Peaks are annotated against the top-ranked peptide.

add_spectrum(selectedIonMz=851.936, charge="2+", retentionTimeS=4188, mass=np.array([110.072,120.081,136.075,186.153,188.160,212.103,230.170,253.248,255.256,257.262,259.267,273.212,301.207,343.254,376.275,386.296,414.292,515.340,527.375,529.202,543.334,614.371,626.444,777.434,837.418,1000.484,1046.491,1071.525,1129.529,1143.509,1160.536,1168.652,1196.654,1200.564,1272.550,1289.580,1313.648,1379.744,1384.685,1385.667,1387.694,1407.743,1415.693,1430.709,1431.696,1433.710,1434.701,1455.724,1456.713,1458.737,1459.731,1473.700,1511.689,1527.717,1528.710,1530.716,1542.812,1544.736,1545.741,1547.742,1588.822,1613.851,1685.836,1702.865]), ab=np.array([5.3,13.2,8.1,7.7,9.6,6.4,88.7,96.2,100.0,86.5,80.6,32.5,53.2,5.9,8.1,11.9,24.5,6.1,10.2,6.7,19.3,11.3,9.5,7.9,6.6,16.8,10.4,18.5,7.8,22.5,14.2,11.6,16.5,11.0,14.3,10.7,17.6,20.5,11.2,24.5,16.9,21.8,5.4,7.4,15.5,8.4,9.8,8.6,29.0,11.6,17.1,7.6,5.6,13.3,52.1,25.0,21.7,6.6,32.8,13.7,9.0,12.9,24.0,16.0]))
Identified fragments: none made
Best hit: unknown
Measured neutral mass: 1701.857 Da

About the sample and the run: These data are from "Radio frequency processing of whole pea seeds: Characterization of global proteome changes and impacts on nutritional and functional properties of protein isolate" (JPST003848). Taxon: Lathyrus oleraceus subsp. oleraceus. Peptides were produced with trypsin as the protease. Run on Q Exactive.